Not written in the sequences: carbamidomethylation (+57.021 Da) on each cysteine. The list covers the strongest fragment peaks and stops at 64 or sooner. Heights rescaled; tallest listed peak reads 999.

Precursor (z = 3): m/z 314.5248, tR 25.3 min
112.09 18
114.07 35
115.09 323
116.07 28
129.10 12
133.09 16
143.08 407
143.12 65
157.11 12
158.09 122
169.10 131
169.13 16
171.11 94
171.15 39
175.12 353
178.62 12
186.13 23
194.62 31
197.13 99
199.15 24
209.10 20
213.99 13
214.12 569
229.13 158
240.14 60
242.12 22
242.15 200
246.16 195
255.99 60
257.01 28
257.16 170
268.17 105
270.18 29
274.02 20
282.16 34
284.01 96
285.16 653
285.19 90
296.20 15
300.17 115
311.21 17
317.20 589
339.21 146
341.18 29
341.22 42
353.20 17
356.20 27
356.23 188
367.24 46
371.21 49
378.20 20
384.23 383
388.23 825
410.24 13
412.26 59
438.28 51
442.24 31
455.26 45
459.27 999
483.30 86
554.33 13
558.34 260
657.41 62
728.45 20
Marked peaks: [(175.12, "y1 +R"), (246.16, "y2 +A"), (317.20, "y3 +A"), (388.23, "y4 +A"), (194.62, "y4++"), (459.27, "y5 +A"), (558.34, "y6 +V"), (657.41, "y7 +V"), (728.45, "y8 +A"), (143.08, "b2 +AA"), (214.12, "b3 +A"), (285.16, "b4 +A"), (384.23, "b5 +V"), (483.30, "b6 +V"), (554.33, "b7 +A"), (157.11, "y1-H2O"), (158.09, "y1-NH3"), (229.13, "y2-NH3"), (300.17, "y3-NH3"), (371.21, "y4-NH3"), (442.24, "y5-NH3"), (115.09, "a2"), (186.13, "a3"), (257.16, "a4"), (356.23, "a5"), (143.12, "int(AV-CO)"), (171.11, "int(AV)"), (171.15, "int(VV-CO)"), (199.15, "int(VV)"), (242.15, "int(AAV)"), (270.18, "int(AVV)"), (341.22, "int(AAVV)"), (112.09, "immonium R-NH3")]
Shortlist: {"AAAAVVAAAAR": "high"}
Calculated monoisotopic mass: 940.5454 Da
Protein match: Pseudouridylate synthase TRUB1 (TRUB1, Q8WWH5)
Protein positions: 39-49
Protein's organism: Homo sapiens
Order taken from the database: none

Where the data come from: The sample derives from Homo sapiens. The peptides come from proteins digested with trypsin. Fragmentation technique: HCD.